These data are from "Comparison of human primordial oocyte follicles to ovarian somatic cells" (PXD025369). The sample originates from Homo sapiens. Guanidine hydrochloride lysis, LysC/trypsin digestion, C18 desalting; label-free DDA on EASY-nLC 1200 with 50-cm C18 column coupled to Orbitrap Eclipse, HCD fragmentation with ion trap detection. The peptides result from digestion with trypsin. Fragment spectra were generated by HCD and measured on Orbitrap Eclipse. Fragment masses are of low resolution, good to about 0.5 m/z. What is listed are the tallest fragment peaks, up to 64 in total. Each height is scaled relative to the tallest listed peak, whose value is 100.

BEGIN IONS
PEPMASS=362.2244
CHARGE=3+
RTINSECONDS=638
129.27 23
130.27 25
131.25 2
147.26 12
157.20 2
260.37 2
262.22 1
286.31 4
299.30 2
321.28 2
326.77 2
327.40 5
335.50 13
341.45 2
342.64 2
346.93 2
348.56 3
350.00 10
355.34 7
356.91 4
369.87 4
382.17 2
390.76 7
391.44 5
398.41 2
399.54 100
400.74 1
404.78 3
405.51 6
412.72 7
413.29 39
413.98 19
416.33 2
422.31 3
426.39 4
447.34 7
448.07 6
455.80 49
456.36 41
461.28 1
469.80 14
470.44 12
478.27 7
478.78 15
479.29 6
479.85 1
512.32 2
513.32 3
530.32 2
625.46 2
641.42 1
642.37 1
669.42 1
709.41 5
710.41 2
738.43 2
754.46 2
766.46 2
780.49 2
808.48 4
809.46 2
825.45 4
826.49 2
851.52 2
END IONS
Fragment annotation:
- 147.26: y1 +K
- 260.37: y2 +I
- 286.31: b2 +RE
- 513.32: b4 +LN
- 825.45: b7 +RGV
- 413.29: b7^2
- 469.80: b8^2 +I
- 455.80: y8-H2O^2
- 709.41: b6-NH3
- 808.48: b7-NH3
- 129.27: a1 or y1-H2O
- 335.50: b5^2 or y6-NH3^2
- 710.41: b6-NH3+i
- 809.46: b7-NH3+i
- 826.49: b7+i
Peptide matches:
1. RELNRGVIK [99%]
PTMs: none; Chemical formula: C46H85N17O13; Theoretical neutral mass: 1083.6513 Da; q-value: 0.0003; From protein: Heterochromatin protein 1-binding protein 3 (HP1BP3, Q5SSJ5); Protein positions: 209-217; Neutral mass: 1083.651 Da; Residues the ladder does not order: R1-E2, L3-N4, R5-V7